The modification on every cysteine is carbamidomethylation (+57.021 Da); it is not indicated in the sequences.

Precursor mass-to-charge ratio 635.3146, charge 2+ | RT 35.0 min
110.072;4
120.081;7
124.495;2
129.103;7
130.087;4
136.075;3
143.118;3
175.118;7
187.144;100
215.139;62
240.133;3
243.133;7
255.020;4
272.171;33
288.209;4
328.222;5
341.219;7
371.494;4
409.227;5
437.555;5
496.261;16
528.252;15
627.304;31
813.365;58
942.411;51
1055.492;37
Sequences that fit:
1. TLLEGEMSHPR (confidence 99%)
Intensity explained: 89%
Species: Homo sapiens
Measured neutral mass: 1268.615 Da
Ion assignments: 110.072: immonium H, 175.118: y1, 187.144: a2, 215.139: b2, 243.133: internal LE, 272.171: y2, 328.222: b3, 409.227: y3, 496.261: y4, 528.252: y9^2, 627.304: y5, 813.365: y7, 942.411: y8, 1055.492: y9

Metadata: The sample is from Homo sapiens. The proteins underwent trypsin digestion. Ions fragmented via HCD.